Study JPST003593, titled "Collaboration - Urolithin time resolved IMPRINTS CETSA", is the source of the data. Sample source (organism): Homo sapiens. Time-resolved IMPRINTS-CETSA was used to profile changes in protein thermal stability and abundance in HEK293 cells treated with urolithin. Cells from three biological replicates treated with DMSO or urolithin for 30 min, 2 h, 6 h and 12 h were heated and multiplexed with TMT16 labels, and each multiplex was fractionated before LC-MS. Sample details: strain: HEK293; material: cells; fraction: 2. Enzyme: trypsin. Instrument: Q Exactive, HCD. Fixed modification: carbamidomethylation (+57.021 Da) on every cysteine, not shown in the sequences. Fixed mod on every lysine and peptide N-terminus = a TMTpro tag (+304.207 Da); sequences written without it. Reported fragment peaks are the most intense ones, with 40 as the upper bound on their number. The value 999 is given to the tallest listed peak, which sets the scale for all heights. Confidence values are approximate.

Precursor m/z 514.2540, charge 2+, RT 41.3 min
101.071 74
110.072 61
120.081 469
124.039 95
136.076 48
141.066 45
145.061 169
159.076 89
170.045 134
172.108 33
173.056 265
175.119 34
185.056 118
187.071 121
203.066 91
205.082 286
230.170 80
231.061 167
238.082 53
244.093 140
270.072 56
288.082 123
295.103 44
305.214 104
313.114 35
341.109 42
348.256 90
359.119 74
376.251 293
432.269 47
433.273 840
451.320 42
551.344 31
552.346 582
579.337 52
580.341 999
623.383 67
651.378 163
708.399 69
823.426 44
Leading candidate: AGFAGDDA
Estimated confidence: confident
Mods: only the fixed ones; Chemical formula: C38[13C]7H67N9[15N]2O16; Monoisotopic mass: 1026.4943 Da; Precursor mass error: -0.8 ppm; Explained intensity: 81%; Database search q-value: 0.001; Precursor neutral mass: 1026.493 Da; Specificity: one end was not made by the enzyme
Peak assignments: 580.34 [b3], 433.27 [b2], 552.35 [a3], 120.08 [imm(F)], 376.25 [b1], 205.08 [y2], 173.06 [int(GD)], 145.06 [int(GD-CO)], 231.06 [int(DD)], 651.38 [b4], 244.09 [int(AGD)], 288.08 [int(GDD)], 187.07 [y2-H2O], 305.21 [intact tag], 203.07 [int(DD-CO)], 348.26 [a1], 359.12 [y4-H2O], 708.40 [b5], 623.38 [a4], 823.43 [b6]